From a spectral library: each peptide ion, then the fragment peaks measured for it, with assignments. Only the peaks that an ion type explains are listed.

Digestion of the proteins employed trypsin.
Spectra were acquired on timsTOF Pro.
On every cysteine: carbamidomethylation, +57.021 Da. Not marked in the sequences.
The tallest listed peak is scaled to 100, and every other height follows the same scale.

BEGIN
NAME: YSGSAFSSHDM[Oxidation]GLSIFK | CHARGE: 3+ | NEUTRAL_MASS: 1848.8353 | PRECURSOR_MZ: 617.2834
251.102 : 11 (b2)
290.113 : 13 (b3-H2O)
294.184 : 36 (y2)
407.264 : 13 (y3)
532.261 : 12 (y9++)
692.833 : 33 (y12++)
791.366 : 17 (y15-H2O++)
791.864 : 35 (y15-NH3++)
800.380 : 85 (y15++)
835.389 : 38 (y16-NH3++)
1063.524 : 23 (y9)
1237.595 : 11 (y11)
1455.695 : 63 (y13)
1686.779 : 100 (y16)
END
Certainty: very strong

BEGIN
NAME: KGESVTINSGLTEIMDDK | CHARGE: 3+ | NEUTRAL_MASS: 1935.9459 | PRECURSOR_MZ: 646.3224
262.137 : 18 (y2)
288.153 : 9 (int SVT)
360.157 : 20 (int IMD)
377.162 : 23 (y3)
475.222 : 10 (int TEIM)
483.253 : 24 (b5-H2O)
490.194 : 9 (y4-H2O)
501.268 : 27 (b5)
508.204 : 71 (y4)
574.316 : 23 (a6)
584.299 : 92 (b6-H2O)
602.312 : 52 (b6)
621.289 : 86 (y5)
640.323 : 12 (precursor-H2O+++)
697.384 : 29 (b7-H2O)
715.398 : 67 (b7)
732.322 : 18 (y6-H2O)
750.332 : 46 (y6)
829.446 : 27 (b8)
851.378 : 100 (y7)
955.484 : 10 (b10-H2O)
956.457 : 27 (b10-NH3)
973.490 : 62 (b10)
1086.579 : 13 (b11)
END
Certainty: very strong

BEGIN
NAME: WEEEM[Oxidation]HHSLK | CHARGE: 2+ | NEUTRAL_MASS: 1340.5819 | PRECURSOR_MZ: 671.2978
288.131 : 4 (a2)
316.125 : 4 (b2)
347.228 : 5 (y3)
445.171 : 5 (b3)
484.285 : 15 (y4)
513.737 : 8 (y8++)
574.209 : 5 (b4)
621.348 : 5 (y5)
662.286 : 22 (precursor-H2O++)
704.385 : 9 (y6-CH4SO)
768.377 : 4 (y6)
830.312 : 5 (a6)
858.309 : 5 (b6)
897.426 : 7 (y7)
962.470 : 11 (y8-CH4SO)
1026.464 : 19 (y8)
1082.398 : 5 (b8)
1091.516 : 8 (y9-CH4SO)
1137.492 : 9 (y9-H2O)
1155.507 : 11 (y9)
1341.585 : 100 (precursor)
END
Certainty: very strong